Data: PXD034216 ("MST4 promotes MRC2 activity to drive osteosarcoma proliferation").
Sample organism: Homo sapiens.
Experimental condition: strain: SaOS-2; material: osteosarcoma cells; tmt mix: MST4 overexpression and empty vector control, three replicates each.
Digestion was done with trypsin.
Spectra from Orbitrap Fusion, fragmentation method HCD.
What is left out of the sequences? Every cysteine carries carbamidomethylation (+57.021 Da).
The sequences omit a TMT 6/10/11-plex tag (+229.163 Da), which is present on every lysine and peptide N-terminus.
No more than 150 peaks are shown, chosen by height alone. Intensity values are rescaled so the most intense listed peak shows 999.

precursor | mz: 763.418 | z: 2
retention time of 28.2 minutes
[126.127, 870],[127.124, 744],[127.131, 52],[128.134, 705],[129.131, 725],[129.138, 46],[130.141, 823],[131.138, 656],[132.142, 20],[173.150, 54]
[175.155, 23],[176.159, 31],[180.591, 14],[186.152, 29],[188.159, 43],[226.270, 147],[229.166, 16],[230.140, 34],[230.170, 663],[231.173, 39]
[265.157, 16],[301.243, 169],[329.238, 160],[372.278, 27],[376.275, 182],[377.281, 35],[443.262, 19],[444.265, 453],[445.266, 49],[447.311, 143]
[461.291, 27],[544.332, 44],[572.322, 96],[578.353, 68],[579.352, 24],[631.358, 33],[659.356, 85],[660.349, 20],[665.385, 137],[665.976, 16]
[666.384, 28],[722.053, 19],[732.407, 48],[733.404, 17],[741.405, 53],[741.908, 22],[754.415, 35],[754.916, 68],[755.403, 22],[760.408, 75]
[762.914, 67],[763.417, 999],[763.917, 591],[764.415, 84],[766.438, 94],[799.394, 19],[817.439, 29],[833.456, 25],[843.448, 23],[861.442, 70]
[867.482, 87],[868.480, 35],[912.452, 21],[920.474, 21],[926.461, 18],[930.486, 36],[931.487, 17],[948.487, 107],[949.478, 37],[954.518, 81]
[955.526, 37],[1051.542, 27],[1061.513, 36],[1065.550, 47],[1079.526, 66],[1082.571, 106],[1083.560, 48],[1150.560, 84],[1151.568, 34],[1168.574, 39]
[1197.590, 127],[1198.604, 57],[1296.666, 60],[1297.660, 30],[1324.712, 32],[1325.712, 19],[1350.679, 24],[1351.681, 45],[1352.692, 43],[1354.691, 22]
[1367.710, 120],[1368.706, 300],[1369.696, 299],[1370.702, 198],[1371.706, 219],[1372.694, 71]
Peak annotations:
376.275  y1
447.311  y2
578.353  y3
665.385  y4
766.438  y5
867.482  y6
954.518  y7
1082.571  y8
1197.590  y9
329.238  b1
444.265  b2
572.322  b3
659.356  b4
760.408  b5
861.442  b6
948.487  b7
1079.526  b8
1150.560  b9
1065.550  y8-NH3
843.448  b6-H2O
930.486  b7-H2O
1061.513  b8-H2O
301.243  a1
544.332  a3
631.358  a4
732.407  a5
833.456  a6
754.415  p-H2O^2+
754.916  p-NH3^2+
763.417  p^2+
230.170  whole tag
126.127  reporter
127.124  reporter
127.131  reporter
128.134  reporter
129.131  reporter
129.138  reporter
130.141  reporter
131.138  reporter
132.142  reporter isotope
231.173  whole tag isotope
377.281  y1 isotope
445.266  b2 isotope
579.352  y3 isotope
666.384  y4 isotope
733.404  a5 isotope
763.917  p^2+ isotope
764.415  p^2+ 2nd isotope
868.480  y6 isotope
931.487  b7-H2O isotope
955.526  y7 isotope
1151.568  b9 isotope
1198.604  y9 isotope
Proposed peptide: VDQSTTSMAK
Probability correct: 99%
Molecular formula: C58[13C]8H114N14[15N]2O22S
Calculated monoisotopic mass: 1524.8223 Da
Matched intensity: 81%
Cleavages seen: 9 of 9
Protein: Inhibitor of nuclear factor kappa-B kinase-interacting protein (IKBIP, Q70UQ0)
Order not shown by the fragments: none